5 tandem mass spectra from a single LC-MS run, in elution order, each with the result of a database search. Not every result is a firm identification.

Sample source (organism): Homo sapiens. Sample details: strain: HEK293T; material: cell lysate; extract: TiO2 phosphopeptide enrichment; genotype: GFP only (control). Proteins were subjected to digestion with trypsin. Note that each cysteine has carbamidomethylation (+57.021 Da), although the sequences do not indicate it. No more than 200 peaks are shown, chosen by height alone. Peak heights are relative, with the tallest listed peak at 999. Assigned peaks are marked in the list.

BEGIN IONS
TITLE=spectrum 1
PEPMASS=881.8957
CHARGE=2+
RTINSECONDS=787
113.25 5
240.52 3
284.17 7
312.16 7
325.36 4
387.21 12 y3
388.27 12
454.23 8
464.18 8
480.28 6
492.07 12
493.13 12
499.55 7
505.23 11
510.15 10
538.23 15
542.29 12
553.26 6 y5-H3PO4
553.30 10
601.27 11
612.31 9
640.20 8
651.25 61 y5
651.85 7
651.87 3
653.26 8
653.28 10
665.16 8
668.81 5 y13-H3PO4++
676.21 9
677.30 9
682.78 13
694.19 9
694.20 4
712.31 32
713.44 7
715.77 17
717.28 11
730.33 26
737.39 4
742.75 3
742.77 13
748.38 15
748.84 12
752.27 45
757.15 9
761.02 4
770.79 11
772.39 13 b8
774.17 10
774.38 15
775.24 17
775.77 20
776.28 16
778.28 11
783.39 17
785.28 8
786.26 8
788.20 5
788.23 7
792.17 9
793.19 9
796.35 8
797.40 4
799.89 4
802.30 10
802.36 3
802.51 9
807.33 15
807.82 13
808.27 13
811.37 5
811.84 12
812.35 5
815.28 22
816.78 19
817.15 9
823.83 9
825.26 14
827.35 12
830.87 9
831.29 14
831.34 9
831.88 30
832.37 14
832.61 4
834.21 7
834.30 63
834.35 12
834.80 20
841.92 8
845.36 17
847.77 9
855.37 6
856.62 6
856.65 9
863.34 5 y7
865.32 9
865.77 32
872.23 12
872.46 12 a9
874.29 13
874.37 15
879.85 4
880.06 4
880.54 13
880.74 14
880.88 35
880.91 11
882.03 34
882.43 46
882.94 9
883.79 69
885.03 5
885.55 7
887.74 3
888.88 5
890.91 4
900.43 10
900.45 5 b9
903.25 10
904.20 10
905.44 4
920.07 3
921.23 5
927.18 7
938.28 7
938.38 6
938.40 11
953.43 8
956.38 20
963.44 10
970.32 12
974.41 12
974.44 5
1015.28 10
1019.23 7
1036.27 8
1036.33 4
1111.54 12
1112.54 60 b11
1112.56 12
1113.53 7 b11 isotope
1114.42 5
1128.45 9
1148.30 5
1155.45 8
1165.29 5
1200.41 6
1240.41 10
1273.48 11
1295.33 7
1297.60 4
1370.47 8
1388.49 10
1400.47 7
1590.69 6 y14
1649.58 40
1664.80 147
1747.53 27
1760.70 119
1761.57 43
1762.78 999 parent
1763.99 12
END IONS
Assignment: ATRPASTSQPDPS(ph)PDR
Confidence in the match: 60%

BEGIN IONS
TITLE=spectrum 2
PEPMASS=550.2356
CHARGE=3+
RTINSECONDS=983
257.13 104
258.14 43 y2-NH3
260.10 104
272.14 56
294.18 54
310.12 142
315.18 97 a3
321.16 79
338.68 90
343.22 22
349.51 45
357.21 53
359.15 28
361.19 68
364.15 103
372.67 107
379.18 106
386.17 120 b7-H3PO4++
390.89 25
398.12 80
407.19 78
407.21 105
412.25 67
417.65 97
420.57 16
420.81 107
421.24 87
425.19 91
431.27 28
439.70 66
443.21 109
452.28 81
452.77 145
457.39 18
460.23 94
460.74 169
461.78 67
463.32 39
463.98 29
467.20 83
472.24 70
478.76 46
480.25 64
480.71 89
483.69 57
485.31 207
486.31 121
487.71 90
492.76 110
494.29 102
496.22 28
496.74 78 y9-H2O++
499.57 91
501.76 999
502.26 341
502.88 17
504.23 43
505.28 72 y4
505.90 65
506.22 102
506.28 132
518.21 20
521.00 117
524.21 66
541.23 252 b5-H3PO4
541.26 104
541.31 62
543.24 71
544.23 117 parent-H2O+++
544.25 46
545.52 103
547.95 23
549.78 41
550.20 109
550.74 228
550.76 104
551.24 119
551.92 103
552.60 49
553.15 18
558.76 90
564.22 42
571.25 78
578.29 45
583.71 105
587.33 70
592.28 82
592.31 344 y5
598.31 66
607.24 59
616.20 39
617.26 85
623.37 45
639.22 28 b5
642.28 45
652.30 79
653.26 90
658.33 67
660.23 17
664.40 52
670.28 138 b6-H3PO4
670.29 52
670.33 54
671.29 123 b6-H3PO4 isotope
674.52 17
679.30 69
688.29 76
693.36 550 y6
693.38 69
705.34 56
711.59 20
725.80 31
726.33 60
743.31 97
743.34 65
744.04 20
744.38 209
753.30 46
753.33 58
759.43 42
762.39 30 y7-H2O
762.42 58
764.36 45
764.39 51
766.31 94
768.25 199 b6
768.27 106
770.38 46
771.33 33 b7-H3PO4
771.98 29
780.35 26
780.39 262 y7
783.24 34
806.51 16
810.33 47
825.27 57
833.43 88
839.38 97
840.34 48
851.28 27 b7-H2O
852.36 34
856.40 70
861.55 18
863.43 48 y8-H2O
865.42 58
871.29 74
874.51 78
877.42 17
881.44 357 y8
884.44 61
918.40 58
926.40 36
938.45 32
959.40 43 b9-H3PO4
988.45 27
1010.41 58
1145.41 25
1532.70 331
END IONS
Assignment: RDAS(ph)EETSTSVMQK
Confidence in the match: 90%

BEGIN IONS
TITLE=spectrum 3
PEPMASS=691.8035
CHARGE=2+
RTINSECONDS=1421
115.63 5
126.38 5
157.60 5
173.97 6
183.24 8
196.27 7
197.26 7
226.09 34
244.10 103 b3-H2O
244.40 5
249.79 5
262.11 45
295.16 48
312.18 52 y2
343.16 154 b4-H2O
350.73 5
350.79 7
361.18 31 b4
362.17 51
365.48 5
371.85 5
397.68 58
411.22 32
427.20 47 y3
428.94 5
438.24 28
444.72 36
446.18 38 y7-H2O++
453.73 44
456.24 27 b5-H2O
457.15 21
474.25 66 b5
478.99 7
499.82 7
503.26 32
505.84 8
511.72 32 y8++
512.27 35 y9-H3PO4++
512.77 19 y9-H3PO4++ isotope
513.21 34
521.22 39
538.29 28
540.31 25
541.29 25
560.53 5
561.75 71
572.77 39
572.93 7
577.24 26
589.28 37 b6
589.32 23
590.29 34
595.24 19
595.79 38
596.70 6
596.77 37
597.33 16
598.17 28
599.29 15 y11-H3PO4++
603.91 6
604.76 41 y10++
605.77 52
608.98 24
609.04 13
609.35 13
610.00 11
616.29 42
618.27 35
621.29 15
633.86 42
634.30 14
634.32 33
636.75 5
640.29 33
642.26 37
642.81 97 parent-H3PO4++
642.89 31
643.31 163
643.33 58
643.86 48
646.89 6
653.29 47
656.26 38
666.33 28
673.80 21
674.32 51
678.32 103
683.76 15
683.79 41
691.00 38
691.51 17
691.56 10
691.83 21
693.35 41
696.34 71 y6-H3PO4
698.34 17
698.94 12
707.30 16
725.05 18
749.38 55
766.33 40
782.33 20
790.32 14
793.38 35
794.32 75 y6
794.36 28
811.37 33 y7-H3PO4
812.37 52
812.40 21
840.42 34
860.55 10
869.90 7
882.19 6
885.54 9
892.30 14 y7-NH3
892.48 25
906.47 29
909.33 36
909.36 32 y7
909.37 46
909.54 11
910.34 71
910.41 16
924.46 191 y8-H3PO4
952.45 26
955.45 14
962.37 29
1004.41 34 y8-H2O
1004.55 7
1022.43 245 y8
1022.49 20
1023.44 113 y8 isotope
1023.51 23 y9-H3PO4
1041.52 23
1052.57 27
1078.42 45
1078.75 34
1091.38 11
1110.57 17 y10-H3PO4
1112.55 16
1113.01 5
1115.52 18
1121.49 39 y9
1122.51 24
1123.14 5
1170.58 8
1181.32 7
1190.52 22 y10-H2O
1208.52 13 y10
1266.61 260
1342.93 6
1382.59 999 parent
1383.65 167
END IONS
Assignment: SSSVLDS(ph)SLDHR
Confidence in the match: 60%
Not ruled out: SSSVLDSS(ph)LDHR (confidence 40%)
Too few site-determining ions to place the modification firmly.

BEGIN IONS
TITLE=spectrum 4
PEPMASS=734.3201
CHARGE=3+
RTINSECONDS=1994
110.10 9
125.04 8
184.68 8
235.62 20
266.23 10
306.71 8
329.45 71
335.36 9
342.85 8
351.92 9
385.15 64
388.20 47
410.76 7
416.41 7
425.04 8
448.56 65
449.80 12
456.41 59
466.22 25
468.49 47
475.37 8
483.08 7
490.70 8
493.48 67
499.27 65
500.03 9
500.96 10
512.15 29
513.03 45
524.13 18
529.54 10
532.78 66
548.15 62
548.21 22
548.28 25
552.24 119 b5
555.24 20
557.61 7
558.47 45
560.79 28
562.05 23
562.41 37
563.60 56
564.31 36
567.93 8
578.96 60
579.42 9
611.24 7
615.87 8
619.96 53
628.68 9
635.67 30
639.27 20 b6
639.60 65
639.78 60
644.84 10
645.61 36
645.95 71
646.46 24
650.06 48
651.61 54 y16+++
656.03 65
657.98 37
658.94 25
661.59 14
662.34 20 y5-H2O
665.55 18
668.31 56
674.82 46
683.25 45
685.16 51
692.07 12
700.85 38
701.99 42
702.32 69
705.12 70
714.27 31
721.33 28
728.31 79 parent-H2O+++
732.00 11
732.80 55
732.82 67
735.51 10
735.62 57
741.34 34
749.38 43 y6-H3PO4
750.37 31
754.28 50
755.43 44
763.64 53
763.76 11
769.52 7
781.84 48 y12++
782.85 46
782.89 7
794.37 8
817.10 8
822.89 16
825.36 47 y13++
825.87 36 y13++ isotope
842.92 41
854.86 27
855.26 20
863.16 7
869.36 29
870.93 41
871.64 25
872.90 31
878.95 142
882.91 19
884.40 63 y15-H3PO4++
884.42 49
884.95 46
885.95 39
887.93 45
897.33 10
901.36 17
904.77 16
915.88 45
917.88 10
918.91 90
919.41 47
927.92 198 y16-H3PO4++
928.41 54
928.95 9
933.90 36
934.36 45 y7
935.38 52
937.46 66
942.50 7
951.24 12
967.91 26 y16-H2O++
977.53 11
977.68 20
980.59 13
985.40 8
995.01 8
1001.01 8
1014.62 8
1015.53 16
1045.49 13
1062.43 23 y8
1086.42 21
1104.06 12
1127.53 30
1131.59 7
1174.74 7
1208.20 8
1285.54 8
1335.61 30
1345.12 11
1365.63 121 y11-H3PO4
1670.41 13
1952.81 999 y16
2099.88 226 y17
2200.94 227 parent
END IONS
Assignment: TFSESSVWSQQSS(ph)RPS(ph)LK
Confidence in the match: 65%
Not ruled out: TFSESSVWSQQS(ph)SRPS(ph)LK (confidence 15%); TFSESSVWSQQS(ph)S(ph)RPSLK (confidence 10%)
Too few site-determining ions to place the modification firmly.

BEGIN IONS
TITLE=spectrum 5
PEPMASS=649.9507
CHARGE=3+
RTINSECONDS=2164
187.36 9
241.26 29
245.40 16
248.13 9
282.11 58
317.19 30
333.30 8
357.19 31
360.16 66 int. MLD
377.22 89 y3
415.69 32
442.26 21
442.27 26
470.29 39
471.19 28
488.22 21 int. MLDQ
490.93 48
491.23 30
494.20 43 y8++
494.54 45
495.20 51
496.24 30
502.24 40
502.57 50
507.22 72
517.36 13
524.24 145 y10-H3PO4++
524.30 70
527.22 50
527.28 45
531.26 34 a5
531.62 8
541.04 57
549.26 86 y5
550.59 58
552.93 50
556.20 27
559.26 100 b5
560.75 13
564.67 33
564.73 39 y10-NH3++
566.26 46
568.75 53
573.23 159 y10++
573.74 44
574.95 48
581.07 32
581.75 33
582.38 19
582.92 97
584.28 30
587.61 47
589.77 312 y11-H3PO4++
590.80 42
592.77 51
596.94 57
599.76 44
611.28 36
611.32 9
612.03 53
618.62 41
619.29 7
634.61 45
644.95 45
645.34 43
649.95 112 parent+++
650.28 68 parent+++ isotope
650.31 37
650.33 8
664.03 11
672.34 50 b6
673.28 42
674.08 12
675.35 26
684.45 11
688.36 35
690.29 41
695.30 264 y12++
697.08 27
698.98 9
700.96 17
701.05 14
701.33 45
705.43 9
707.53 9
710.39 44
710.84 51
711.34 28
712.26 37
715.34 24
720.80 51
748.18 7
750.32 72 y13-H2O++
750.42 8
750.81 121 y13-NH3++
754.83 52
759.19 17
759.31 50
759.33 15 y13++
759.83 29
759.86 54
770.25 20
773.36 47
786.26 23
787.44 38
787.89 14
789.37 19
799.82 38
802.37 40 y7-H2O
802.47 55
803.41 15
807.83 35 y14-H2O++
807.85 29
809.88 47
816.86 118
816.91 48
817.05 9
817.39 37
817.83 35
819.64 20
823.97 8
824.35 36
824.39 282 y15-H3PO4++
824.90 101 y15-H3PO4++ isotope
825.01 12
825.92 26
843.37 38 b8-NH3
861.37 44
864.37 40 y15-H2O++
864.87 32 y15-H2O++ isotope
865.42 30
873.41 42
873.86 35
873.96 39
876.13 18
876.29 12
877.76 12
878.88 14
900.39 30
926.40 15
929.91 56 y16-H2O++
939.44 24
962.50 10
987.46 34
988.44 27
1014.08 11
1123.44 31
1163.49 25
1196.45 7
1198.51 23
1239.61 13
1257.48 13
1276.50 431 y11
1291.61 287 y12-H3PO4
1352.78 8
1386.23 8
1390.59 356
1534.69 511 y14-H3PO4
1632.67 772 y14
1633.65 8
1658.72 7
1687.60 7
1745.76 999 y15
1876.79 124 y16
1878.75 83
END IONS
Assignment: AMLDQLMGTS(ph)RDGDTTR
Confidence in the match: 90%